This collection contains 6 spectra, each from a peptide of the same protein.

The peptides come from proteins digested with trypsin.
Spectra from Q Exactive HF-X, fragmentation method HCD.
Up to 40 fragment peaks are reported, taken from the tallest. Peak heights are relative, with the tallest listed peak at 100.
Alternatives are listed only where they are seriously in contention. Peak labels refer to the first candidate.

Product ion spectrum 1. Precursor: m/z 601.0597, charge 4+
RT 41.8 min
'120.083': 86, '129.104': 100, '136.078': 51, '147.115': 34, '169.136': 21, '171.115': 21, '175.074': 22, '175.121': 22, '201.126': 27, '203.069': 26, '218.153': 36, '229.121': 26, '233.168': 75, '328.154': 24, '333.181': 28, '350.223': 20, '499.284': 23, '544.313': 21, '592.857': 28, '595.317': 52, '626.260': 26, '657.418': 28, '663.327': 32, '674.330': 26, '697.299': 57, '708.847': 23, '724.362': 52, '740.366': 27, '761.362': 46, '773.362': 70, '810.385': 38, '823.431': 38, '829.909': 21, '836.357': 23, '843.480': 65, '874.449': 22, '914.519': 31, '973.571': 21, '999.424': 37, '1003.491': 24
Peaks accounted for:
m/z 147.115: y1
m/z 218.153: y2
m/z 333.181: y3
m/z 595.317: y5
m/z 724.362: y6
m/z 823.431: y7
m/z 626.260: b7
m/z 697.299: b8
m/z 810.385: b9
m/z 663.327: b13(2+)
m/z 740.366: b15(2+)
m/z 129.104: y1-H2O
m/z 201.126: y2-NH3
m/z 136.078: Imm-Y
Rank 1: SAHDSGAALIC[Carbamidomethyl]KNPGVVEYVDAK
Probability: 99%

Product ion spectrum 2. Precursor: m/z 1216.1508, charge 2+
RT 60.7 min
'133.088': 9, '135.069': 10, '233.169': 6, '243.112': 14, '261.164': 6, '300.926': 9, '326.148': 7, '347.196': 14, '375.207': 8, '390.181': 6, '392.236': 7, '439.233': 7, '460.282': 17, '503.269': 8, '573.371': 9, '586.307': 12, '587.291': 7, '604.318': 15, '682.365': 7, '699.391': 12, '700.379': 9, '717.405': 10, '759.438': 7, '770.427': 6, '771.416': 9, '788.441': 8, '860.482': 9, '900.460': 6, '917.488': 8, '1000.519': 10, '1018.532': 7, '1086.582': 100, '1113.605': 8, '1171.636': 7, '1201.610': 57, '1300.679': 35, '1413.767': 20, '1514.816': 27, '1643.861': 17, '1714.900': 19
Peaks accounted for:
m/z 347.196: y3
m/z 460.282: y4
m/z 573.371: y5
m/z 759.438: y7
m/z 860.482: y8
m/z 1086.582: y10
m/z 1201.610: y11
m/z 1300.679: y12
m/z 1413.767: y13
m/z 1514.816: y14
m/z 1643.861: y15
m/z 1714.900: y16
m/z 261.164: b2
m/z 375.207: b3
m/z 503.269: b4
m/z 604.318: b5
m/z 717.405: b6
m/z 788.441: b7
m/z 917.488: b8
m/z 1018.532: b9
m/z 586.307: b5-H2O
m/z 587.291: b5-NH3
m/z 699.391: b6-H2O
m/z 700.379: b6-NH3
m/z 770.427: b7-H2O
m/z 771.416: b7-NH3
m/z 900.460: b8-NH3
m/z 1000.519: b9-H2O
m/z 1113.605: b10-H2O
m/z 233.169: a2
m/z 243.112: int. NQ
m/z 390.181: int. FNQ
Rank 1: LFNQTLAETLVDPETGEILAEK
Probability: 99%

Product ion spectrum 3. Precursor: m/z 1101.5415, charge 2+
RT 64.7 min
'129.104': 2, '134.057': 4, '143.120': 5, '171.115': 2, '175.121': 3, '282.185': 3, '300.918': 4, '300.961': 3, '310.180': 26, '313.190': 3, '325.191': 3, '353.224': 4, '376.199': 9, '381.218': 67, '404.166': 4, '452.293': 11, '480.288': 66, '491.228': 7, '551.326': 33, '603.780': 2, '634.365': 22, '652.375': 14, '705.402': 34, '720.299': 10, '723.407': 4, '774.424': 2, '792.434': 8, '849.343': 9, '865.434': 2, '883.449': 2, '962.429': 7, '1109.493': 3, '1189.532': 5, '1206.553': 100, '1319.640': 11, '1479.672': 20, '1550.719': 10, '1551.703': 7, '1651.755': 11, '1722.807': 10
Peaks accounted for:
m/z 175.121: y1
m/z 376.199: y3
m/z 491.228: y4
m/z 720.299: y6
m/z 849.343: y7
m/z 962.429: y8
m/z 1109.493: y9
m/z 1206.553: y10
m/z 603.780: y10(2+)
m/z 1319.640: y11
m/z 1479.672: y12
m/z 1550.719: y13
m/z 1651.755: y14
m/z 1722.807: y15
m/z 310.180: b3
m/z 381.218: b4
m/z 480.288: b5
m/z 551.326: b6
m/z 652.375: b7
m/z 723.407: b8
m/z 883.449: b9
m/z 1189.532: y10-NH3
m/z 634.365: b7-H2O
m/z 705.402: b8-H2O
m/z 865.434: b9-H2O
m/z 282.185: a3
m/z 353.224: a4
m/z 452.293: a5
m/z 143.120: int. VA-CO
m/z 171.115: int. VA
m/z 404.166: int. ATAC[Carbamidomethyl]
Rank 1: [Gln->pyro-Glu]-QVVAVATAC[Carbamidomethyl]IPFLENDDSNR
Probability: 99%

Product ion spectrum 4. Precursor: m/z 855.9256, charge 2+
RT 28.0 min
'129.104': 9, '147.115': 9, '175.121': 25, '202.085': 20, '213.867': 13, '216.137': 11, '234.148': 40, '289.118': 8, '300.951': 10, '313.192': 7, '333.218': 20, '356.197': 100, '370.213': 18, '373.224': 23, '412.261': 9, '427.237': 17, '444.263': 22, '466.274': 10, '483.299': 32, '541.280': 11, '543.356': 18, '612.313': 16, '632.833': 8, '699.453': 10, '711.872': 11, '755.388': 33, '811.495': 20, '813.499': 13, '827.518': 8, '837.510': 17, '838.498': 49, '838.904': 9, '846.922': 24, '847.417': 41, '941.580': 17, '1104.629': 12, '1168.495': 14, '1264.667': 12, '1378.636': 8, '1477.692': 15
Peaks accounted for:
m/z 147.115: y1
m/z 234.148: y2
m/z 333.218: y3
m/z 543.356: y5
m/z 827.518: y7
m/z 1104.629: y9
m/z 1264.667: y10
m/z 632.833: y10(2+)
m/z 711.872: y12(2+)
m/z 755.388: y13(2+)
m/z 202.085: b2
m/z 289.118: b3
m/z 1168.495: b10
m/z 1378.636: b12
m/z 1477.692: b13
m/z 129.104: y1-H2O
m/z 216.137: y2-H2O
m/z 846.922: p-H2O(2+)
m/z 847.417: p-NH3(2+)
Rank 1: SNSGTC[Carbamidomethyl]YNQRPIVSK
Probability: 99%

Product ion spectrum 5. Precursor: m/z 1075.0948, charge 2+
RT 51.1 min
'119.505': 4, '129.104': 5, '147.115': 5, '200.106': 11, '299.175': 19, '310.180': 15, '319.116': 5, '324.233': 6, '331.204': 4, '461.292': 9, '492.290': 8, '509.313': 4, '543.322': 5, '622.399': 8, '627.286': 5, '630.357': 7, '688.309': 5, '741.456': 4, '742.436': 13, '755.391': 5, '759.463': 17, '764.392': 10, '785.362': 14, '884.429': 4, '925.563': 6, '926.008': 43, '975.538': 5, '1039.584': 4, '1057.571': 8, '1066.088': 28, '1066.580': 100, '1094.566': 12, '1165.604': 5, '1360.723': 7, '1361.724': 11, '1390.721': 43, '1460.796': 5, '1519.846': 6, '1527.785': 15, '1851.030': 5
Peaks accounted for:
m/z 147.115: y1
m/z 310.180: y2
m/z 627.286: y5
m/z 785.362: y7
m/z 884.429: y8
m/z 1094.566: y10
m/z 1165.604: y11
m/z 1390.721: y13
m/z 1527.785: y14
m/z 764.392: y14(2+)
m/z 1851.030: y17
m/z 926.008: y17(2+)
m/z 975.538: y18(2+)
m/z 200.106: b2
m/z 299.175: b3
m/z 509.313: b5
m/z 622.399: b6
m/z 759.463: b7
m/z 129.104: y1-H2O
m/z 755.391: y14-H2O(2+)
m/z 492.290: b5-NH3
m/z 741.456: b7-H2O
m/z 742.436: b7-NH3
m/z 1066.088: p-H2O(2+)
m/z 1066.580: p-NH3(2+)
m/z 324.233: int. PLI
m/z 461.292: int. PLIH
Rank 1: QAVPLIHPQAPLVGTGMEYK
Probability: 99%

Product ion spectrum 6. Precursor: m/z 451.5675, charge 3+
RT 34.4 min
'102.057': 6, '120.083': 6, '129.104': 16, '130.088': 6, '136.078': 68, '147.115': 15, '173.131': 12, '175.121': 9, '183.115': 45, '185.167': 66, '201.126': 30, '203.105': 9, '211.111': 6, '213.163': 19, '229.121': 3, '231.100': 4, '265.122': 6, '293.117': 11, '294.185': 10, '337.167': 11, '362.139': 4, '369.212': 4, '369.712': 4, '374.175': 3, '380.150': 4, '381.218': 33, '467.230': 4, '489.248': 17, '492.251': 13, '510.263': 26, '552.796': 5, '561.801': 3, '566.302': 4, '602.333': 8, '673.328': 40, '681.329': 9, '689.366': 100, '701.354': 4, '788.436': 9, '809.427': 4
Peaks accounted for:
m/z 175.121: y1
m/z 467.230: y3
m/z 566.302: y4
m/z 681.329: y5
m/z 809.427: y6
m/z 561.801: y9(2+)
m/z 231.100: b2
m/z 552.796: y9-H2O(2+)
m/z 203.105: a2
m/z 102.057: Imm-E
m/z 136.078: Imm-Y
Rank 1: TEEALKDVYER
Probability: 99%

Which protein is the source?
DNA-directed RNA polymerase subunit beta (rpoB, A0AAW8RC42, Carnobacterium divergens).

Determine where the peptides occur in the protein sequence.
TEEALKDVYER (237-247), LFNQTLAETLVDPETGEILAEK (293-314), QVVAVATACIPFLENDDSNR (624-643), QAVPLIHPQAPLVGTGMEYK (653-672), SAHDSGAALICKNPGVVEYVDAK (673-695), SNSGTCYNQRPIVSK (717-731).

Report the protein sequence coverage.
They cover 9% of the protein, 111 of its 1194 residues.